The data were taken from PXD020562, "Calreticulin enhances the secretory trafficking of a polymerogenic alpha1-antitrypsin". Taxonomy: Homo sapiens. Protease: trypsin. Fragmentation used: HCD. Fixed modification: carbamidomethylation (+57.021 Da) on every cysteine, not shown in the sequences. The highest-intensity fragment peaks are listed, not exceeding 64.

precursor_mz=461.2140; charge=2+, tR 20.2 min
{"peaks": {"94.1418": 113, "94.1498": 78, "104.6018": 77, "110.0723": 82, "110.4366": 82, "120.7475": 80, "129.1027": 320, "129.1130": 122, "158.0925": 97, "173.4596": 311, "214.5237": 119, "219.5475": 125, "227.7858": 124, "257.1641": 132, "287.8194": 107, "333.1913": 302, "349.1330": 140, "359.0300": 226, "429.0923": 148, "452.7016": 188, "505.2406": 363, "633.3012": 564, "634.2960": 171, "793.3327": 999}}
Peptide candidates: {"KCQGDASR": 0.99}
Theoretical neutral mass: 920.4134 Da | Mass error: +0.0 ppm | Matched intensity: 52% | Backbone bonds with an ion: 4 of 7 | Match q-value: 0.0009 | Protein: Golgi apparatus protein 1 (GLG1, Q92896) | Position in protein: 566-573 | Organism: Homo sapiens | Order not fixed by the main ion series: G4-D5, A6-R8
Fragment annotation: 129.11 Imm-R | 158.09 y1-NH3 | 333.19 y3 | 452.70 precursor-NH3^2 | 505.24 y5 | 633.30 y6 | 793.33 y7